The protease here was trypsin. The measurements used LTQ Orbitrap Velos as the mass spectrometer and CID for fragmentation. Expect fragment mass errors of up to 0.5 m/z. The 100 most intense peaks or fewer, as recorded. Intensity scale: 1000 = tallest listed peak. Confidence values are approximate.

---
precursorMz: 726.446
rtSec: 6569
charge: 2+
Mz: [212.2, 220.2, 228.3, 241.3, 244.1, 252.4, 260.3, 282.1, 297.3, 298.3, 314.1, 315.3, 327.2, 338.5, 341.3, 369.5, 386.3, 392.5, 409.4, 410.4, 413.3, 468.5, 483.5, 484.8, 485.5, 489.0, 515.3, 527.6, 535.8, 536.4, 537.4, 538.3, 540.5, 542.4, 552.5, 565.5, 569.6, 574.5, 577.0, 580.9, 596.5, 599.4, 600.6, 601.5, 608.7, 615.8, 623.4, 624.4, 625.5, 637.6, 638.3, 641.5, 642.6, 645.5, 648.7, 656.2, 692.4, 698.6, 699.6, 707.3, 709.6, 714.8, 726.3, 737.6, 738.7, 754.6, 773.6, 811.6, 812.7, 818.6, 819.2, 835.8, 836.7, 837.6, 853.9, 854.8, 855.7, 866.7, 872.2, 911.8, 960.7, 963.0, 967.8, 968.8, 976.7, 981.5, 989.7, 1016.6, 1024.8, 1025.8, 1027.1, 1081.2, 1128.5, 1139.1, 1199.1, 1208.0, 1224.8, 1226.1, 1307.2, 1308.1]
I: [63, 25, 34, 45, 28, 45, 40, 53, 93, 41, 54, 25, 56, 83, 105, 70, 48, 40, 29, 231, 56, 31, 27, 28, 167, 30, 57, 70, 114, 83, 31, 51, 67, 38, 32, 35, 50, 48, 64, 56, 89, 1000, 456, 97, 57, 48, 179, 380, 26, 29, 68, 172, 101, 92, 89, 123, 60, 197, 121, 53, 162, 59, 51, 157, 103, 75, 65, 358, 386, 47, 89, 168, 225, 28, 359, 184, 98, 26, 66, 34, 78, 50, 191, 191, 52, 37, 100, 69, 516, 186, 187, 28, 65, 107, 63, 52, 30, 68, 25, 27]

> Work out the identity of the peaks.
228.3: b2, 260.3: y2, 297.3: b3-18, 410.4: b4-18, 468.5: b5-17, 485.5: b5 or y4-17, 542.4: b6, 599.4: y5, 623.4: b7-18, 624.4: b7-17, 625.5: b7-17 isotope, 641.5: b7, 698.6: y6, 737.6: b8-17, 754.6: b8, 811.6: y7, 835.8: b9-18, 836.7: b9-17, 837.6: b9-17 isotope, 853.9: b9, 854.8: b9 isotope, 967.8: y9, 1024.8: y10, 1025.8: y10 isotope, 1224.8: y12

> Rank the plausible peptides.
#1 NISIGGVLVPLELK 0.99

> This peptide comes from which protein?
CB1 cannabinoid receptor-interacting protein 1 (CNRIP1, Q96F85), residues 61 to 74.

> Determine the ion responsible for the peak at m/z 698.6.
The identity of the m/z 698.6 peak is y6: the last 6 residues (VPLELK), charge 1+.

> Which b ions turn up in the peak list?
b2, b6, b7, b8 and b9.